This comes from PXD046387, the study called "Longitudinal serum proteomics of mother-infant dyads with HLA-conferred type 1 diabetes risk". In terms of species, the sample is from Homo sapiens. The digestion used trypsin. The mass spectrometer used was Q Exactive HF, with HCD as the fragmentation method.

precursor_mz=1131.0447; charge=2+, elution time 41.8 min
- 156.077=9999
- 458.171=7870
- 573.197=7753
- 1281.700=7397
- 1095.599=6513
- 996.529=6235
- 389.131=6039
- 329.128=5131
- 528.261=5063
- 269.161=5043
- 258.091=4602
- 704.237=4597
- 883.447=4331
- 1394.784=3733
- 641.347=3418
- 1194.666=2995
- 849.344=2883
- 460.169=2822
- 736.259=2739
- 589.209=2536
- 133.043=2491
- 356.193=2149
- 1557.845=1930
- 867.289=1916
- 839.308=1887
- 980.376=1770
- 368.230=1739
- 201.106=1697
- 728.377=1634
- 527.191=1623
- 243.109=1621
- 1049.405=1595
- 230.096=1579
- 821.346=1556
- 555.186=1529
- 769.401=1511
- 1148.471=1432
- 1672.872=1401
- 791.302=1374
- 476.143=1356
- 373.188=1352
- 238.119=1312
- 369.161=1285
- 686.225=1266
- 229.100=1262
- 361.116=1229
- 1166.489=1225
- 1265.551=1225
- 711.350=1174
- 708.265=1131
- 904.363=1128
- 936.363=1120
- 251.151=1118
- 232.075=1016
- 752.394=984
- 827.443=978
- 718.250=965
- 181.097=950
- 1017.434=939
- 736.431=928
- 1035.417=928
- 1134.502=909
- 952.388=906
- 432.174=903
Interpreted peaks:
m/z 156.08: y1
m/z 269.16: y2
m/z 368.23: y3
m/z 528.26: y4
m/z 641.35: y5
m/z 769.40: y6
m/z 883.45: y7
m/z 996.53: y8
m/z 1095.60: y9
m/z 1194.67: y10
m/z 1281.70: y11
m/z 1394.78: y12
m/z 1557.85: y13
m/z 1672.87: y14
m/z 229.10: b2
m/z 389.13: b3
m/z 460.17: b4
m/z 589.21: b5
m/z 704.24: b6
m/z 1166.49: b10
m/z 1265.55: b11
m/z 251.15: y2-H2O
m/z 686.23: b6-H2O
m/z 1049.41: b9-H2O
m/z 1148.47: b10-H2O
m/z 201.11: a2
m/z 432.17: a4
m/z 230.10: PC[+57.0215]-CO internal
m/z 232.08: C[+57.0215]A internal
m/z 243.11: NQ internal
m/z 258.09: PC[+57.0215] internal
m/z 329.13: PC[+57.0215]A internal
m/z 356.19: LNQ internal
m/z 361.12: C[+57.0215]AE internal
m/z 373.19: LC[+57.0215]V internal
m/z 458.17: PC[+57.0215]AE internal
m/z 476.14: C[+57.0215]AED internal
m/z 573.20: PC[+57.0215]AED internal
m/z 736.26: PC[+57.0215]AEDY internal
m/z 133.04: Imm-C(cam)
Likeliest peptide: MPC[+57.0215]AEDYLSVVLNQLC[+57.0215]VLH
Confidence: 0.99
Also possible: -
Formula: C98H157N25O30S3
Theoretical neutral mass: 2260.0690 Da
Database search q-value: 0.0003
Protein: Albumin (ALB, P02768)
Position in protein: 470-488
Organism: Homo sapiens
Cleavage: one end was not made by the enzyme